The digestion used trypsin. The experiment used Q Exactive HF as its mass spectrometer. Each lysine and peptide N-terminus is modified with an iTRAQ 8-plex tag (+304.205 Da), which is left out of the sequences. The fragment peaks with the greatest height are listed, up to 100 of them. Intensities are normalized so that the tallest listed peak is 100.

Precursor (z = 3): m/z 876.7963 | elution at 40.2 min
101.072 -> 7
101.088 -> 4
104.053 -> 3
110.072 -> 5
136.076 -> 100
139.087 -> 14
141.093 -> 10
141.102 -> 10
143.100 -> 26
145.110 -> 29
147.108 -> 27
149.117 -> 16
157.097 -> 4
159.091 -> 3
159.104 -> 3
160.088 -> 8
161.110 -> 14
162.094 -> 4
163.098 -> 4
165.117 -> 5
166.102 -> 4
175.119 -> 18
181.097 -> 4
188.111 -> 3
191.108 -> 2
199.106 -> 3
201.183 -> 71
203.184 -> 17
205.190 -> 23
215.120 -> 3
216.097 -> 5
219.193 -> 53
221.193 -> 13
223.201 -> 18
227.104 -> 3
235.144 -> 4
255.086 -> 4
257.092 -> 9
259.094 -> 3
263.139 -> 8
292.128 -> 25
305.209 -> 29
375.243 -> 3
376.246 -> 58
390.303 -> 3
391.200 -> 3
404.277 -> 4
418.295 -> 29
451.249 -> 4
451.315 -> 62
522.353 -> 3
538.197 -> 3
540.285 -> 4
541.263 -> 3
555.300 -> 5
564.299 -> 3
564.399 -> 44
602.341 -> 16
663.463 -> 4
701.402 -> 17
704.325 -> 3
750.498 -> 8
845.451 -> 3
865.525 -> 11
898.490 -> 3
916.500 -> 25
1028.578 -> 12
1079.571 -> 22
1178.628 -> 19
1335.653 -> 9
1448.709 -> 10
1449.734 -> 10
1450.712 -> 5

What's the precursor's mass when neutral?
2627.367 Da, found by subtracting 1.00728 from the m/z and multiplying the difference by 3.

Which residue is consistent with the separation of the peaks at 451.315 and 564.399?
The spacing of 113.084 matches leucine or isoleucine (L/I), whose residue mass is 113.084.

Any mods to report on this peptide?
No.

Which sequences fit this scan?
APEVSQYVYQMYDSVLK 99%

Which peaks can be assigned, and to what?
  136.08 imm. Y
  451.32 y1
  376.25 b1
  564.40 y2
  305.21 cleaved tag
  916.50 b6
  1079.57 b7
  1178.63 b8
  701.40 b4
  602.34 b3
  1028.58 y6
  865.53 y5
  750.50 y4
  101.07 imm. Q
  663.46 y3
  104.05 imm. M
  898.49 b6-H2O
  704.33 int(PEVSQY)
  538.20 int(QMYD)

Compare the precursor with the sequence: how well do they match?
We calculate m/z 876.7995, so the error is -3.6 ppm.